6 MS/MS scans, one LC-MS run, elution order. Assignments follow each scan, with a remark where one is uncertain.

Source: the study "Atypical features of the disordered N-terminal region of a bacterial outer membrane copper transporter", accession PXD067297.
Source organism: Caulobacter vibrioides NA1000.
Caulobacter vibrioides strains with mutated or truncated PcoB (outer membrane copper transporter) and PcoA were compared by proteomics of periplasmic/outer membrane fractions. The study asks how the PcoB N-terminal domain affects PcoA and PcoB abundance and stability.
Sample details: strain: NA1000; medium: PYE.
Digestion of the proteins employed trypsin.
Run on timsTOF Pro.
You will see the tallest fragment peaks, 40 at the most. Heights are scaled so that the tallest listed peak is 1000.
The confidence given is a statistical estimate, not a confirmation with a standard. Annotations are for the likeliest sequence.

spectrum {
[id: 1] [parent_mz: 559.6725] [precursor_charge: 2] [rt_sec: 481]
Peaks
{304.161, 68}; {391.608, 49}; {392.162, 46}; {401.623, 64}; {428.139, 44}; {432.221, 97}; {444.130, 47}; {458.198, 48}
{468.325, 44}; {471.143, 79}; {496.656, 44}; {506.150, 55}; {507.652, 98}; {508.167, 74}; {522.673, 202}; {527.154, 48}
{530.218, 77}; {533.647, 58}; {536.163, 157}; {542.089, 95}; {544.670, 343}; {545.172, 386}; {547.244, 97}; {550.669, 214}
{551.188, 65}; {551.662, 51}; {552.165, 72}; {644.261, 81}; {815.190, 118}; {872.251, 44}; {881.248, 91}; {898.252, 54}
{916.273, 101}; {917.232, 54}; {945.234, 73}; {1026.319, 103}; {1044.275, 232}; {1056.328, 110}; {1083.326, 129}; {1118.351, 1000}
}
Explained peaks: 304.161 = y2, 432.221 = y3, 547.244 = y4, 916.273 = y7, 815.190 = b7, 530.218 = y4-17, 644.261 = y5-17, 898.252 = y7-18, 550.669 = parent-18^2
Interpretation: AMDSNDQER with an iron(III) ion in place of three protons (+52.911 Da) (unlocalised) - highly likely

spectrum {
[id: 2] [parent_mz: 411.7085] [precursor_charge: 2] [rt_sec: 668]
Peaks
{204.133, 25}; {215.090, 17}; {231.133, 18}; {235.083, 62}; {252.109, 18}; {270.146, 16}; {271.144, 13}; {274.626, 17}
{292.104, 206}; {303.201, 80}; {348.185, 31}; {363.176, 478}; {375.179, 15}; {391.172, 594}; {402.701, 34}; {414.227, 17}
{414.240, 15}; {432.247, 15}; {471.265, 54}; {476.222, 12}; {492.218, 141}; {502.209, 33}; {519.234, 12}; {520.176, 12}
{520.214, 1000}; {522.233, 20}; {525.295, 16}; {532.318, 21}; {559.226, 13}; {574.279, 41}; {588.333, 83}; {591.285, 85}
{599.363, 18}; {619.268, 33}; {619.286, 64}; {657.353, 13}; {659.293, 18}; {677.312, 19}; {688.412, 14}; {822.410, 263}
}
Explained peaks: 204.133 = y2, 303.201 = y3, 432.247 = y4, 588.333 = y6, 235.083 = b2, 292.104 = b3, 391.172 = b4, 520.214 = b5, 619.286 = b6, 414.240 = y4-18, 502.209 = b5-18, 363.176 = a4, 492.218 = a5, 591.285 = a6, 402.701 = parent-18^2, 822.410 = parent
Interpretation: HN(-nh3)GVEVGK - more likely than not

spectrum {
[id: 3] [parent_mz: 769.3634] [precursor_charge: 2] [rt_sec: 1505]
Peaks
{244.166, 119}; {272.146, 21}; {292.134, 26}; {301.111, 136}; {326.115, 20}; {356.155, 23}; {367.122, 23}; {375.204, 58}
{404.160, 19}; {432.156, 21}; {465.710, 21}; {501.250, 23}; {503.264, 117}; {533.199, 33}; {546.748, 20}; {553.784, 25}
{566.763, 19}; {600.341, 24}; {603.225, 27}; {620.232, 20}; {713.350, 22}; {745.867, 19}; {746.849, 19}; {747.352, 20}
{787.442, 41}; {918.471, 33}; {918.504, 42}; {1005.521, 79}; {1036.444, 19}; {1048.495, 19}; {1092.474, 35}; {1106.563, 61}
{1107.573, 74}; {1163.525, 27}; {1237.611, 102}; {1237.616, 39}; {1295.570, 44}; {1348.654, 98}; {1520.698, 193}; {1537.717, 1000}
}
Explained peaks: 244.166 = y2, 375.204 = y3, 503.264 = y5, 787.442 = y7, 918.504 = y8, 1005.521 = y9, 1106.563 = y10, 553.784 = y10^2, 1237.611 = y11, 301.111 = b3, 432.156 = b4, 533.199 = b5, 620.232 = b6, 1092.474 = b10, 546.748 = b10^2, 1163.525 = b11, 1348.654 = y12-17, 404.160 = a4, 1537.717 = parent, 1107.573 = y10+i
Interpretation: DGQMTSMK(cam)VGAMPK - more likely than not

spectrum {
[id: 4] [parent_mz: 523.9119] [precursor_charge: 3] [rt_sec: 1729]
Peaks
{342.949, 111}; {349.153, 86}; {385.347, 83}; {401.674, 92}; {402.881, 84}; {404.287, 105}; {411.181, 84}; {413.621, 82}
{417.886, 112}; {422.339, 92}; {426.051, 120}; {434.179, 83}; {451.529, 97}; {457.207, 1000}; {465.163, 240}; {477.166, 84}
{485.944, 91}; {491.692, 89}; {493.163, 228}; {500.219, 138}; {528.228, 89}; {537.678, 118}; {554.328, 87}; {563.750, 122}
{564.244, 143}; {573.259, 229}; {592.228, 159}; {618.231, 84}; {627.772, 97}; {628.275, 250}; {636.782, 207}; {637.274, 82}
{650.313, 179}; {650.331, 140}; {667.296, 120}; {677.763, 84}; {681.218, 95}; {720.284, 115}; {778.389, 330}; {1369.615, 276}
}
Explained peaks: 650.331 = y5, 778.389 = y6, 636.782 = y11^2, 1369.615 = y12, 457.207 = y12^3, 500.219 = y8-17^2, 528.228 = y9-18^2, 563.750 = y10-18^2, 564.244 = y10-17^2, 627.772 = y11-18^2, 628.275 = y11-17^2, 493.163 = internal-PQAGD(al), 592.228 = internal-PQAGD(al)V
Interpretation: SIPQAGDVQFQEAR with an aluminium ion in place of three protons (+23.958 Da) (unlocalised) - about even

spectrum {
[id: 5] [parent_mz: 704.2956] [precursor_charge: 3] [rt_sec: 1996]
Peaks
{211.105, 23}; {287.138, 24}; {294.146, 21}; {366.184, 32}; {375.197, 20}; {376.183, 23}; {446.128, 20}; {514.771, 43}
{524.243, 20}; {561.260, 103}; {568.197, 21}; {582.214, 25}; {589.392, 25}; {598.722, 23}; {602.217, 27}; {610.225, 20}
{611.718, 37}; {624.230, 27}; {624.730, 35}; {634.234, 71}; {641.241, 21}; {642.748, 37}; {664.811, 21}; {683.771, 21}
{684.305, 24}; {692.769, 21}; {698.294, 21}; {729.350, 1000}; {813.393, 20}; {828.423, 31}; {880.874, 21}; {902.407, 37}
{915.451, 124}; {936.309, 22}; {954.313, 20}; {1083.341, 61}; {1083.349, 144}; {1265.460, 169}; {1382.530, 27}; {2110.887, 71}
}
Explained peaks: 375.197 = y3, 561.260 = y5, 729.350 = y7, 828.423 = y8, 915.451 = y9, 514.771 = y10^2, 954.313 = b9, 1083.349 = b10, 1382.530 = b13, 287.138 = y2-17, 1265.460 = b12-18, 698.294 = parent-18^3, 2110.887 = parent
Interpretation: SGYTGEDGYEISVPADAAER with an aluminium ion in place of three protons (+23.958 Da) (unlocalised) - about even

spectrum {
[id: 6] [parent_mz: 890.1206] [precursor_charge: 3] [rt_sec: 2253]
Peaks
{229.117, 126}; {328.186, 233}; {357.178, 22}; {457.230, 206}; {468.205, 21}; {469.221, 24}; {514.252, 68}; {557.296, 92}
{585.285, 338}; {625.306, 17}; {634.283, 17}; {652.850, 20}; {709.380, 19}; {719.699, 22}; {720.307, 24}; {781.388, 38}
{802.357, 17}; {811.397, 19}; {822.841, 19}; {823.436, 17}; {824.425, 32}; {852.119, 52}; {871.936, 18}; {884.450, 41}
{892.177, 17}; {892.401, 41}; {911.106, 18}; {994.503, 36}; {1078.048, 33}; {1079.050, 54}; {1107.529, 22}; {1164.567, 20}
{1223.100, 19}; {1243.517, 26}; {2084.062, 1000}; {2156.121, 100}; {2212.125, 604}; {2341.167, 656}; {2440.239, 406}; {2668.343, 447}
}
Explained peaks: 709.380 = y12^2, 823.436 = y14^2, 2084.062 = y18, 1078.048 = y19^2, 2212.125 = y20, 2341.167 = y21, 2440.239 = y22, 229.117 = b2, 328.186 = b3, 457.230 = b4, 514.252 = b5, 585.285 = b6, 557.296 = a6, 884.450 = parent-17^3, 2668.343 = parent, 357.178 = internal-VEGA
Interpretation: DLVEGAPQNVVENVSK(cam)QQAEEISK - less likely